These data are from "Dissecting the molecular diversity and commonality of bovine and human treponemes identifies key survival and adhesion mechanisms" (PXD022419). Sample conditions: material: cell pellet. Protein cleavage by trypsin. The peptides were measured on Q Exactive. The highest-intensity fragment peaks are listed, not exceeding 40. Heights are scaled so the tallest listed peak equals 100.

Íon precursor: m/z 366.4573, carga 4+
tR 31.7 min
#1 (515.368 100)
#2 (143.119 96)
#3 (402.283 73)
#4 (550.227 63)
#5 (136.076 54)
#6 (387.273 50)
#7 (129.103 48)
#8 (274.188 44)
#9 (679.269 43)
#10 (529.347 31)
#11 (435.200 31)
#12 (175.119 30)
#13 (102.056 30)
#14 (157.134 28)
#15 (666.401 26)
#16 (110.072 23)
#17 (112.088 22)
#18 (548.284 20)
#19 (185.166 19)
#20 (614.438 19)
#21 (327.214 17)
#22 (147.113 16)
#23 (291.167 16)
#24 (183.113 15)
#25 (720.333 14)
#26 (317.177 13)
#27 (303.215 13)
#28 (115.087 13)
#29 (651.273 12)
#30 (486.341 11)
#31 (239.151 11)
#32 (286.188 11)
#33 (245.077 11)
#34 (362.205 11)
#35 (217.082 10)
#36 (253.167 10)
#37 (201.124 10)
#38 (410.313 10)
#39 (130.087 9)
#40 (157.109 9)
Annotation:
147.113	y1
303.215	y2
402.283	y3
515.368	y4
614.438	y5
327.214	b3
720.333	b6
129.103	y1-H2O
130.087	y1-NH3
286.188	y2-NH3
143.119	a2
435.200	RYD internal
548.284	IRYD internal
550.227	RYDD internal
102.056	imm. E
112.088	imm. R-NH3
136.076	imm. Y
Candidate: GIRYDDEVIVRK, 99%
Share of listed intensity explained: 58%; Order taken from the database: G1-R3, Y4-D6